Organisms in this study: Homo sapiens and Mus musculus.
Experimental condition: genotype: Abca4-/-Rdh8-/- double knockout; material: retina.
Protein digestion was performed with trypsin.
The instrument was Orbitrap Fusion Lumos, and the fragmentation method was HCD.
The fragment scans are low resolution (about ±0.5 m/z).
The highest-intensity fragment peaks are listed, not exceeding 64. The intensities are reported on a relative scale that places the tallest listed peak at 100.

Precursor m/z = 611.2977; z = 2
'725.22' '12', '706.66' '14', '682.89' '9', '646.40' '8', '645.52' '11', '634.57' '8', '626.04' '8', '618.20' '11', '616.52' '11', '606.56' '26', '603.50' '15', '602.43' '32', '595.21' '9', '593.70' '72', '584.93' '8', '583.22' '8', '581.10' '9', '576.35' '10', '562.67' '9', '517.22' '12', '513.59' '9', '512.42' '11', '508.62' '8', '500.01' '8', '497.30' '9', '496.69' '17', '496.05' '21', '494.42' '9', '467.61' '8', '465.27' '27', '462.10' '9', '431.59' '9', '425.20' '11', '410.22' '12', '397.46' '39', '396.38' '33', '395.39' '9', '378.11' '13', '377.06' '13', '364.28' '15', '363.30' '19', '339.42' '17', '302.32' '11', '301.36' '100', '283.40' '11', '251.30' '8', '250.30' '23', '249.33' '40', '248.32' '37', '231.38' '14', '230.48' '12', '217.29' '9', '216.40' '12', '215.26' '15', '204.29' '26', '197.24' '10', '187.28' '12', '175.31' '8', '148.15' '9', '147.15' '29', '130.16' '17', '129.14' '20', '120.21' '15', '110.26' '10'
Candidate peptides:
* (-17.03)-QINASHTADPGK, 0.95
Modified residues: cyclisation to pyroglutamate on the N-terminus
Molecular formula: C51H80N16O19
Theoretical neutral mass: 1220.5786 Da
Mass error: +1.9 ppm
Matched intensity: 26%
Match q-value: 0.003
Taxon: Mus musculus
Precursor neutral mass: 1220.581 Da
Peak identities:
'725.22' '12' [n/a], '706.66' '14' [n/a], '682.89' '9' [n/a], '646.40' '8' [n/a], '645.52' '11' [n/a], '634.57' '8' [b6], '626.04' '8' [n/a], '618.20' '11' [n/a], '616.52' '11' [n/a], '606.56' '26' [n/a], '603.50' '15' [n/a], '602.43' '32' [precursor-18^2+], '595.21' '9' [n/a], '593.70' '72' [n/a], '584.93' '8' [n/a], '583.22' '8' [n/a], '581.10' '9' [n/a], '576.35' '10' [n/a], '562.67' '9' [n/a], '517.22' '12' [n/a], '513.59' '9' [n/a], '512.42' '11' [n/a], '508.62' '8' [n/a], '500.01' '8' [n/a], '497.30' '9' [b5], '496.69' '17' [n/a], '496.05' '21' [n/a], '494.42' '9' [n/a], '467.61' '8' [n/a], '465.27' '27' [n/a], '462.10' '9' [n/a], '431.59' '9' [n/a], '425.20' '11' [n/a], '410.22' '12' [b4], '397.46' '39' [n/a], '396.38' '33' [n/a], '395.39' '9' [n/a], '378.11' '13' [n/a], '377.06' '13' [n/a], '364.28' '15' [n/a], '363.30' '19' [n/a], '339.42' '17' [b3], '302.32' '11' [n/a], '301.36' '100' [y3], '283.40' '11' [y3-18], '251.30' '8' [n/a], '250.30' '23' [n/a], '249.33' '40' [n/a], '248.32' '37' [n/a], '231.38' '14' [n/a], '230.48' '12' [n/a], '217.29' '9' [n/a], '216.40' '12' [n/a], '215.26' '15' [n/a], '204.29' '26' [y2], '197.24' '10' [a2], '187.28' '12' [y2-17], '175.31' '8' [n/a], '148.15' '9' [n/a], '147.15' '29' [y1], '130.16' '17' [n/a], '129.14' '20' [n/a], '120.21' '15' [n/a], '110.26' '10' [imm. H]